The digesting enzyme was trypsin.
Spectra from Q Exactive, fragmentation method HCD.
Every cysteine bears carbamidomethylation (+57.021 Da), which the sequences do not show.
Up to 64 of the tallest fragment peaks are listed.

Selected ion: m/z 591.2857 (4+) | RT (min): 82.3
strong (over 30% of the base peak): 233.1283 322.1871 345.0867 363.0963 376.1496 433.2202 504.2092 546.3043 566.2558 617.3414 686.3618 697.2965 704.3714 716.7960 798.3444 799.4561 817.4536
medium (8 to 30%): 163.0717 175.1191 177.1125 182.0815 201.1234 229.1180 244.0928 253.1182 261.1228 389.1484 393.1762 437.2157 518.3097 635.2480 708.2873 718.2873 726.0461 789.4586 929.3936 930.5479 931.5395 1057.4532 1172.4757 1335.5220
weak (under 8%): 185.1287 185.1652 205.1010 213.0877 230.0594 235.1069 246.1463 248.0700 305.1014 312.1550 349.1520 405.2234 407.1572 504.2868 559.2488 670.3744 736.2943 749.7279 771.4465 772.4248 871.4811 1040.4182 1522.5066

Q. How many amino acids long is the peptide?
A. Peptide length = 20 residues.

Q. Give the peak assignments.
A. y1 at 175.1191; int LA at 185.1287; int SL at 201.1234; int PY-CO at 233.1283; int DQ at 244.0928; int PY at 261.1228; y2 at 322.1871; y5^2 at 349.1520; int PYD at 376.1496; a4 at 405.2234; int YDQ at 407.1572; b4 at 433.2202; y3 at 437.2157; int PYDQ at 504.2092; a5 at 518.3097; b5 at 546.3043; y4 at 566.2558; b6 at 617.3414; int PYDQM at 635.2480; b7-H2O at 686.3618; y5 at 697.2965; b7 at 704.3714; y11-NH3^2 at 708.2873; y11^2 at 716.7960; int PYDQMT at 736.2943; a8 at 789.4586; y6 at 798.3444; b8-H2O at 799.4561; b8 at 817.4536; y7 at 929.3936; b9 at 930.5479; y8-NH3 at 1040.4182; y8 at 1057.4532; y9 at 1172.4757; y10 at 1335.5220

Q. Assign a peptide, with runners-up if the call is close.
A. {"(pyro)-QLAHIASLIPYDQMTMEDFR": "confident, 99%"}